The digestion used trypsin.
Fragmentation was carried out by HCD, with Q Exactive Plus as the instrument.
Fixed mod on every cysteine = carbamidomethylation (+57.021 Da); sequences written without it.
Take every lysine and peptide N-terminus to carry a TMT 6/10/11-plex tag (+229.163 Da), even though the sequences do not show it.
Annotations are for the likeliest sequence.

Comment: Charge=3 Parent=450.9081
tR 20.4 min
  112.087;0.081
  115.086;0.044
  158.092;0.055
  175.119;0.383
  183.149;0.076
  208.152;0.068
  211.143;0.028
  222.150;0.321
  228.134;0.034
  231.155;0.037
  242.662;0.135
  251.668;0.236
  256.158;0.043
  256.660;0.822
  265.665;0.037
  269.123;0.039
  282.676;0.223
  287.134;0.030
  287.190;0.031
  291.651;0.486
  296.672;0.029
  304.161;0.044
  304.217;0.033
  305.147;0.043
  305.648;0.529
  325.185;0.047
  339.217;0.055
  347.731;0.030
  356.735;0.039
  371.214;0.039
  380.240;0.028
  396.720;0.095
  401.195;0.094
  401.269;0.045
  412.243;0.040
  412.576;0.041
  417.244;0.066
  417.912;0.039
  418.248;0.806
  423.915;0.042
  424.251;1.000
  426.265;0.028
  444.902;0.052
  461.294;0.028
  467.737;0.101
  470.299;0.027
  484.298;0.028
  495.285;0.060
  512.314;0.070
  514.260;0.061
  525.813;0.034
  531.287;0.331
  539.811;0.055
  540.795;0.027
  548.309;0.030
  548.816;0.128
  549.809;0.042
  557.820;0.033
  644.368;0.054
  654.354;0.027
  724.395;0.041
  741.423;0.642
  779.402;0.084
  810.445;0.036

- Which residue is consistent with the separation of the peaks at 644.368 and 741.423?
  Observed 97.055, residue mass 97.053, matched to proline (P).

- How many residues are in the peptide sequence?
  It has 9 residues.

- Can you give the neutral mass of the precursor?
  The calculation (m/z − 1.00728) × 3 returns 1349.702 Da.

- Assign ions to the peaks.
  256.660 -> b3-H3PO4++; 418.248 -> precursor-H3PO4+++; 741.423 -> y6+; 305.648 -> b3++; 175.119 -> y1+; 531.287 -> y4+; 222.150 -> b2++; 467.737 -> b6++; 112.087 -> imm. R-NH3; 183.149 -> int. PI-CO; 512.314 -> b3-H3PO4+; 417.244 -> y3+; 514.260 -> y4-NH3+; 158.092 -> y1-NH3+; 539.811 -> b8-H3PO4++; 644.368 -> y5+; 444.902 -> precursor-H2O+++; 325.185 -> int. PIN; 304.161 -> y2+; 724.395 -> y6-NH3+; 371.214 -> y6++; 810.445 -> y7-H3PO4+; 228.134 -> int. IN; 287.190 -> b1+; 287.134 -> y2-NH3+; 426.265 -> b2-NH3+; 211.143 -> int. PI

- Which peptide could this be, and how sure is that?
  GRS[+79.9663]PINLER - 0.99

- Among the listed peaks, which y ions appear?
  y1, y2, y3, y4, y5 and y6.